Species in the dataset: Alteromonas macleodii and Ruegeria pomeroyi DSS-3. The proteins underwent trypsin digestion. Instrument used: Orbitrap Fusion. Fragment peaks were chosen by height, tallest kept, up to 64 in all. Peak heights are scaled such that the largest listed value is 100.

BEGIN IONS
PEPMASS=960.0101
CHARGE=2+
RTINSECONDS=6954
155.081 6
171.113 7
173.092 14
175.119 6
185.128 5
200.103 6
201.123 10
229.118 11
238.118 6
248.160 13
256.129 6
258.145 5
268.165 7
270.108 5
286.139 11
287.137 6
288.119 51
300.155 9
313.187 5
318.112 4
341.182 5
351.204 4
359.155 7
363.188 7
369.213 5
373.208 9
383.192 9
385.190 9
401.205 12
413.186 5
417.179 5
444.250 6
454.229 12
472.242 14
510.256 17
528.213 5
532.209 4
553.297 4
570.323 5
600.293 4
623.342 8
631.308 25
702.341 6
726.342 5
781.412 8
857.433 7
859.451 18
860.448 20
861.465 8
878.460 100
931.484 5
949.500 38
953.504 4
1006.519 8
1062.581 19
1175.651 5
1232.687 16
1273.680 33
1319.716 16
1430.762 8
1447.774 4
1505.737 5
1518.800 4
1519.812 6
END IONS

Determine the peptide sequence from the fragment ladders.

For precursor m/z 960.0101 and charge 2+: neutral mass 1918.006 Da.

y series | from C-terminus | start H2O + H+ (19.018):
y2 248.160: +229.142 = possibly K + T
y3 363.188: +115.028 = D
y4 510.256: +147.068 = F
y5 623.342: +113.086 = L/I
y7 781.412: +158.070 = possibly A + S, or G + T
y8 878.460: +97.048 = P
y9 949.500: +71.040 = A
y10 1062.581: +113.081 = L/I
y11 1175.651: +113.070 = L/I
y12 1232.687: +57.036 = G
y13 1319.716: +87.029 = S
y14 1447.774: +128.058 = Q
y15 1518.800: +71.026 = A
From: last y ion; to: whole peptide (MH+); difference: 400.21 = a stretch that the mass alone does not identify

The b ions, taken from the N-terminus, build up from a proton (1.007):
b2 173.092: +172.085 = possibly A + T
b3 288.119: +115.027 = D
b4 401.205: +113.086 = L/I
b5 472.242: +71.037 = A
b6 600.293: +128.051 = Q
b(n) 857.433: +257.140 = possibly E + K, or R + T

Partial sequence: <gap 172.085>DLAQSGLLAP<gap 158.070>LFD<gap 229.142>. L = Leu or Ile.

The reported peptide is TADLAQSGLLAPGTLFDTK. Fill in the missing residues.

- TA: calculated 172.085, observed 172.085
- GT: calculated 158.069, observed 158.070
- TK: calculated 229.143, observed 229.142
Its calculated mass is 1918.005 Da, and the precursor gives 1918.006.

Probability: 0.99
Fragment annotation: y8 (878.460); b3 (288.119); y9 (949.500); PGTLFD internal (631.308); y8-18 (860.448); y10 (1062.581); y4 (510.256); y13 (1319.716); y12 (1232.687); b2 (173.092); b5 (472.242); y2 (248.160); b4 (401.205); b5-18 (454.229); DL internal (229.118); DL-28 internal (201.123); a4 (373.208); b4-18 (383.192); ADL internal (300.155); y5 (623.342); y14-17 (1430.762); y7 (781.412); y3 (363.188); b9 (857.433); GL internal (171.113); b2-18 (155.081); y15 isotope (1519.812); AQ internal (200.103); PGT-18 internal (238.118); AQS internal (287.137); PGT internal (256.129); y9-18 (931.484); SGL internal (258.145); b3-18 (270.108); LA internal (185.128); b8-18 (726.342); LAQ internal (313.187); y11 (1175.651); PGTL internal (369.213); y15 (1518.800); b10-17 (953.504); b6 (600.293); y14 (1447.774)
Probable second peptide in the scan: EMGIDVPGLFPATGADTVK [z=2] - b3 (318.112); y9 (859.451); y10 (1006.519); y13 (1273.680)